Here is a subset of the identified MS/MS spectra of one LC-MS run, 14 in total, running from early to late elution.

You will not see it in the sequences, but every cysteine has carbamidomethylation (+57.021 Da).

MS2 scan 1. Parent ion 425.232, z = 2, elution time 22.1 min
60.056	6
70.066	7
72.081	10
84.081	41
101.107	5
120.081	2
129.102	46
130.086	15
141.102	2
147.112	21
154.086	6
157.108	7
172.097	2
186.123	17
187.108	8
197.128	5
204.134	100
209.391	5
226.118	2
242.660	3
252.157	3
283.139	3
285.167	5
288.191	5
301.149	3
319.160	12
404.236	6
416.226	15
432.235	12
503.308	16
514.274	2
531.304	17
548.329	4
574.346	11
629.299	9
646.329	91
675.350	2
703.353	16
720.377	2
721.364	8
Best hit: RQFVDGK
Posterior probability: 0.99
Close rivals: nothing close
Mods: none
Organism: Amycolatopsis mediterranei
Ion assignments: 72.081: Imm-V, 84.081: Imm-K-NH3, 101.107: Imm-K, 120.081: Imm-F, 129.102: y1-H2O, 130.086: y1-NH3, 147.112: y1, 186.123: y2-H2O, 187.108: y2-NH3, 204.134: y2, 285.167: b2, 301.149: y3-H2O, 319.160: y3, 404.236: a3, 416.226: parent-H2O²⁺, 432.235: b3, 503.308: a4, 514.274: b4-NH3, 531.304: b4, 629.299: b5-NH3, 646.329: b5, 675.350: y6-H2O, 703.353: b6

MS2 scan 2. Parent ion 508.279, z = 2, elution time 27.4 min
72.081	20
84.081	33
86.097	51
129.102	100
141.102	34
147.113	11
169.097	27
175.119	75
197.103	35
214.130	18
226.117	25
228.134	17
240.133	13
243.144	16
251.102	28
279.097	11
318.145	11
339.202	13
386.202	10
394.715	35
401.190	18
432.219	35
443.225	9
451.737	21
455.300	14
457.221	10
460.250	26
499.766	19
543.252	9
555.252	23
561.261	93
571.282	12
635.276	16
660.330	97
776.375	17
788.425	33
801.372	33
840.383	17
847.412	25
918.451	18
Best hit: LNKVEGAER
Posterior probability: 0.99
Close rivals: nothing close
Mods: none
Organism: Amycolatopsis mediterranei
Ion assignments: 72.081: Imm-V, 84.081: Imm-K-NH3, 86.097: Imm-L/I, 175.119: y1, 228.134: b2, 243.144: int(NK), 339.202: b3-NH3, 386.202: y7-NH3²⁺, 394.715: y7²⁺, 432.219: y4, 443.225: y8-NH3²⁺, 451.737: y8²⁺, 455.300: b4, 499.766: parent-NH3²⁺, 543.252: y5-H2O, 561.261: y5, 660.330: y6, 788.425: y7

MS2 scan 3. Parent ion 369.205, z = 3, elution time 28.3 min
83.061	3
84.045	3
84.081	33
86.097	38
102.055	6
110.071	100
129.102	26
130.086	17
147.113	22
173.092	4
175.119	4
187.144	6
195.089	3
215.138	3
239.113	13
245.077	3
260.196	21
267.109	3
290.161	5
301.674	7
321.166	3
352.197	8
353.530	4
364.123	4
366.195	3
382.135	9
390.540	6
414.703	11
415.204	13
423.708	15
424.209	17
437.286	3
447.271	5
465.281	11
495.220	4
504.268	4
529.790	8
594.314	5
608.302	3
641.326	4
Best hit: HTLLHEDLK
Posterior probability: 0.99
Close rivals: nothing close
Mods: none
Organism: Amycolatopsis mediterranei
Ion assignments: 84.045: Imm-E-H2O, 84.081: Imm-K-NH3, 86.097: Imm-L/I, 102.055: Imm-E, 110.071: Imm-H, 129.102: y1-H2O, 130.086: y1-NH3, 147.113: y1, 187.144: int(TL-CO), 215.138: int(TL), 239.113: b2, 245.077: int(ED), 260.196: y2, 267.109: int(HE), 301.674: b5²⁺, 321.166: y5²⁺, 352.197: b3, 364.123: int(HED-H2O), 366.195: b6²⁺, 382.135: int(HED), 414.703: b7-H2O²⁺, 423.708: b7²⁺, 424.209: b7²⁺+i, 437.286: a4, 447.271: b4-H2O, 465.281: b4, 495.220: int(LHED), 504.268: y4, 641.326: y5

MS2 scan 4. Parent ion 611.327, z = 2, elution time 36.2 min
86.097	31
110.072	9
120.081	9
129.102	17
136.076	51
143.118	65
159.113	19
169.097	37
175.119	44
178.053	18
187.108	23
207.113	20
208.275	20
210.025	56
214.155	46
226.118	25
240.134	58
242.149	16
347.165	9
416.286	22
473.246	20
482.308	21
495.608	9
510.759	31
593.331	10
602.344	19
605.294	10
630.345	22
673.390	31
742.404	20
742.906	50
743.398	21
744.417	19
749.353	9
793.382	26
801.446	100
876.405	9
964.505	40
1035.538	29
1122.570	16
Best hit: VSAYGAAADGLVK
Posterior probability: 0.99
Close rivals: nothing close
Mods: none
Organism: Amycolatopsis mediterranei
Ion assignments: 86.097: Imm-L/I, 129.102: y1-H2O, 136.076: Imm-Y, 159.113: a2, 169.097: b2-H2O, 187.108: b2, 240.134: b3-H2O, 416.286: y4, 602.344: y6, 673.390: y7, 744.417: y8, 801.446: y9, 964.505: y10, 1035.538: y11, 1122.570: y12

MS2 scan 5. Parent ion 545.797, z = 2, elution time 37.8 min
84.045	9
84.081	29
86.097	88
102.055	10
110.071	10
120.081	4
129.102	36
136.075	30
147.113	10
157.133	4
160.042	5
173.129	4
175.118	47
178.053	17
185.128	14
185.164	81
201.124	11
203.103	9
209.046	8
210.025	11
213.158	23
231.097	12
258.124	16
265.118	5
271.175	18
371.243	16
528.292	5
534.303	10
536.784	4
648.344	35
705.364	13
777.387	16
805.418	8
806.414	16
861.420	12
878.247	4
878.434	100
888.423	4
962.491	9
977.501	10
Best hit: LVTENYPVR
Posterior probability: 0.99
Close rivals: nothing close
Mods: none
Organism: Amycolatopsis mediterranei
Ion assignments: 84.045: Imm-E-H2O, 86.097: Imm-L/I, 102.055: Imm-E, 136.075: Imm-Y, 173.129: int(VT-CO), 175.118: y1, 185.164: a2, 201.124: int(VT), 203.103: int(TE-CO), 213.158: b2, 231.097: int(TE), 371.243: y3, 534.303: y4, 648.344: y5, 777.387: y6, 878.434: y7, 977.501: y8

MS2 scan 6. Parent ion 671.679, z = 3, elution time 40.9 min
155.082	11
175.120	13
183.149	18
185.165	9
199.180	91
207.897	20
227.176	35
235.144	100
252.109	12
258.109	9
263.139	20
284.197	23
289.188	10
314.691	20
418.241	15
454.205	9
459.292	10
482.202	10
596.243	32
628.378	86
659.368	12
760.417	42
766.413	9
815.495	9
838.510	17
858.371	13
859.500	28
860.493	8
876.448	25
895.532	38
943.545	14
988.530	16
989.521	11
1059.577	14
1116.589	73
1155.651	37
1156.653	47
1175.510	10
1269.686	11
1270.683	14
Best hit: YVGDTAHNPYGPLPIATAR
Posterior probability: 0.90
Close rivals: nothing close
Mods: none
Organism: Amycolatopsis mediterranei
Ion assignments: 175.120: y1, 235.144: a2, 263.139: b2, 314.691: y6²⁺, 418.241: y4, 628.378: y6, 838.510: y8, 858.371: b8, 895.532: y9, 1155.651: y11, 1156.653: y11+i, 1175.510: b11, 1269.686: y12, 1270.683: y12+i
Further peaks fit a co-eluting peptide: LLGAEVTAEAVAAK (2+), giving 227.176: b2, 284.197: b3, 289.188: y3, 459.292: y5, 659.368: y7, 760.417: y8, 988.530: y10, 1116.589: y12

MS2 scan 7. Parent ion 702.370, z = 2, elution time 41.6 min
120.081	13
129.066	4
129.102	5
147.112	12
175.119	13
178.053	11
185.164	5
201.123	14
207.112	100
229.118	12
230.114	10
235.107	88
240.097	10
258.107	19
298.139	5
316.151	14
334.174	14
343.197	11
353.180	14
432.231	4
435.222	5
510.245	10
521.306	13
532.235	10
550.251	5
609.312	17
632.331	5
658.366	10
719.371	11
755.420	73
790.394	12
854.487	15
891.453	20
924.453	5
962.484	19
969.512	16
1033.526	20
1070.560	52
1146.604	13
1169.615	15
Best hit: SFVTDVPHGFAVK
Posterior probability: 0.99
Close rivals: nothing close
Mods: none
Organism: Amycolatopsis mediterranei
Ion assignments: 120.081: Imm-F, 129.102: y1-H2O, 147.112: y1, 201.123: int(VT), 207.112: a2, 235.107: b2, 298.139: int(VTD-H2O), 316.151: int(VTD), 334.174: b3, 435.222: b4, 510.245: int(PHGFA), 521.306: y5, 532.235: b5-H2O, 550.251: b5, 609.312: int(PHGFAV), 658.366: y6, 755.420: y7, 854.487: y8, 969.512: y9, 1070.560: y10
Further peaks fit a co-eluting peptide: EQIAATASISAADR (2+), giving 175.119: y1, 258.107: b2, 632.331: y6, 719.371: y7, 891.453: y9, 962.484: y10, 1033.526: y11, 1146.604: y12

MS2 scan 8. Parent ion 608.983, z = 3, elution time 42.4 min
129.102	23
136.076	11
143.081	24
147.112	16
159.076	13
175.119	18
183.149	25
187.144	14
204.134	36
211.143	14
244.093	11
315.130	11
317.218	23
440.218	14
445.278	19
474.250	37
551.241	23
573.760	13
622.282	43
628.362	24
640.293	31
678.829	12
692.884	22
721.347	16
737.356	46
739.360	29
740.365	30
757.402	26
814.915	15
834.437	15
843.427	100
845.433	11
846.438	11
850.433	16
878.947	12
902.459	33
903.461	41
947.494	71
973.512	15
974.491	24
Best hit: EPVDQAVLAGGDEVQIGK
Posterior probability: 0.99
Close rivals: nothing close
Mods: none
Organism: Amycolatopsis mediterranei
Ion assignments: 129.102: y1-H2O, 147.112: y1, 204.134: y2, 315.130: int(DQA), 317.218: y3, 445.278: y4, 551.241: b5-H2O, 622.282: b6-H2O, 640.293: b6, 692.884: y14²⁺, 721.347: b7-H2O, 739.360: b7, 834.437: b8-H2O, 845.433: y8, 846.438: y8+i, 902.459: y9

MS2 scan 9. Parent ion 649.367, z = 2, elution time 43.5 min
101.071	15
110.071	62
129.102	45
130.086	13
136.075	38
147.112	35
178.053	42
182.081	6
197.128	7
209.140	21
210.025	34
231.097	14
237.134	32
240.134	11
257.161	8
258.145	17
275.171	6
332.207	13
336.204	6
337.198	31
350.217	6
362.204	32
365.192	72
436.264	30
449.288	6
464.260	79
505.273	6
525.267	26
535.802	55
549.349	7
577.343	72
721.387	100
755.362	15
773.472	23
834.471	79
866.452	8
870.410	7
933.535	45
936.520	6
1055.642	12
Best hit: AGVHVIPVYSQK
Posterior probability: 0.99
Close rivals: nothing close
Mods: none
Organism: Amycolatopsis mediterranei
Ion assignments: 101.071: a2, 110.071: Imm-H, 129.102: y1-H2O, 130.086: y1-NH3, 136.075: Imm-Y, 147.112: y1, 197.128: int(PV), 209.140: int(VH-CO), 237.134: int(VH), 257.161: y2-H2O, 258.145: y2-NH3, 275.171: y2, 336.204: int(VHV), 337.198: a4, 350.217: int(HVI), 362.204: y3, 365.192: b4, 436.264: a5, 449.288: int(VHVI), 464.260: b5, 525.267: y4, 535.802: y9²⁺, 549.349: a6, 577.343: b6, 721.387: y6, 773.472: b8, 834.471: y7, 933.535: y8, 936.520: b9

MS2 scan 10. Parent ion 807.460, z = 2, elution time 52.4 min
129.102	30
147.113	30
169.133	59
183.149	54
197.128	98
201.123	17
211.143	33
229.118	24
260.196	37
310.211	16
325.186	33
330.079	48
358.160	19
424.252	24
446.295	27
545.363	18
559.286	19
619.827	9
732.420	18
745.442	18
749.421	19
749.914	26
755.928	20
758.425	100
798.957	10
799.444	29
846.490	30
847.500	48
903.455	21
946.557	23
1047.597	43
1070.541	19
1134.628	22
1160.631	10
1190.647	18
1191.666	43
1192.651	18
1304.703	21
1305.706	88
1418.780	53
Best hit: VPLNGSTVTAEVSVLK
Posterior probability: 0.99
Close rivals: nothing close
Mods: none
Organism: Amycolatopsis mediterranei
Ion assignments: 129.102: y1-H2O, 147.113: y1, 169.133: a2, 197.128: b2, 260.196: y2, 310.211: b3, 325.186: int(PLN), 424.252: b4, 446.295: y4, 545.363: y5, 745.442: y7, 846.490: y8, 1190.647: y12, 1304.703: y13

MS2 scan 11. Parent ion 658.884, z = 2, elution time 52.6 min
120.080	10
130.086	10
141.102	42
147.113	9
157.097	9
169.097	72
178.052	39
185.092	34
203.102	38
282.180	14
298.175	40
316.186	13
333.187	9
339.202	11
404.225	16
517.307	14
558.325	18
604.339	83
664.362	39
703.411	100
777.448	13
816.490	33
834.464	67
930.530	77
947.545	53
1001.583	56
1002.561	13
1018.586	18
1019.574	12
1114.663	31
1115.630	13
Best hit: TTLANLVSIATGR
Posterior probability: 0.99
Close rivals: nothing close
Mods: none
Organism: Amycolatopsis mediterranei
Ion assignments: 185.092: b2-H2O, 203.102: b2, 298.175: b3-H2O, 316.186: b3, 333.187: y3, 404.225: y4, 517.307: y5, 604.339: y6, 703.411: y7, 816.490: y8, 930.530: y9, 1114.663: y11
Further peaks fit a co-eluting peptide: LSPALGIGAFLEK (2+), giving 147.113: y1, 664.362: y6, 777.448: y7, 834.464: y8, 1018.586: y10

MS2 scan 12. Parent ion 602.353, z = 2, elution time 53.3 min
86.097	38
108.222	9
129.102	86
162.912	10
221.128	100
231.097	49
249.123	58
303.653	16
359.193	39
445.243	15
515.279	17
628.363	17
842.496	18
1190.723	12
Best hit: TFLTLLGVKPD
Posterior probability: 0.99
Close rivals: nothing close
Mods: none
Organism: Amycolatopsis mediterranei
Ion assignments: 86.097: Imm-L/I, 221.128: a2, 231.097: y2, 249.123: b2, 359.193: y3, 445.243: b4-H2O, 515.279: y5, 628.363: y6, 842.496: y8

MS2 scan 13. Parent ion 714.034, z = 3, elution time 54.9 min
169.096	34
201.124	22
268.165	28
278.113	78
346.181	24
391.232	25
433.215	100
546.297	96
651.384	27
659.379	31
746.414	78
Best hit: YNPAVIAQAFATM[+15.9949]SLLSNGR
Posterior probability: 0.90
Close rivals: nothing close
Mods: oxidation on M13
Organism: Amycolatopsis mediterranei
Ion assignments: 169.096: int(PA), 201.124: int(SL), 268.165: int(PAV), 278.113: b2, 346.181: y3, 433.215: y4, 546.297: y5, 659.379: y6, 746.414: y7

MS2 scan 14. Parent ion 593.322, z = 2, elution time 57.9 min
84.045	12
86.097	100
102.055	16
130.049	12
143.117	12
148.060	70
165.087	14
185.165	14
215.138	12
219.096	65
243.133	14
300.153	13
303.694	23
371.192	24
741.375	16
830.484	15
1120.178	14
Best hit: AVAELQELLAE
Posterior probability: 0.90
Close rivals: nothing close
Mods: none
Organism: Amycolatopsis mediterranei
Ion assignments: 84.045: Imm-E-H2O, 86.097: Imm-L/I, 102.055: Imm-E, 130.049: y1-H2O, 143.117: a2, 148.060: y1, 215.138: int(EL-CO), 219.096: y2, 243.133: int(EL), 300.153: int(VAE), 371.192: b4, 741.375: b7

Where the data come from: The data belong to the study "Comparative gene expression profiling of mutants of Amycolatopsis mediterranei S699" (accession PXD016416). The sample under study is from Amycolatopsis mediterranei S699. Cells lysed in SDS/DTT buffer with heat-freeze cycles and bead beating, acetone/TCA precipitation, trypsin digestion (in-solution or in-gel), nanoLC C18 reversed-phase with data-dependent MS/MS on an Orbitrap. enzyme=trypsin. Data were collected on Q Exactive.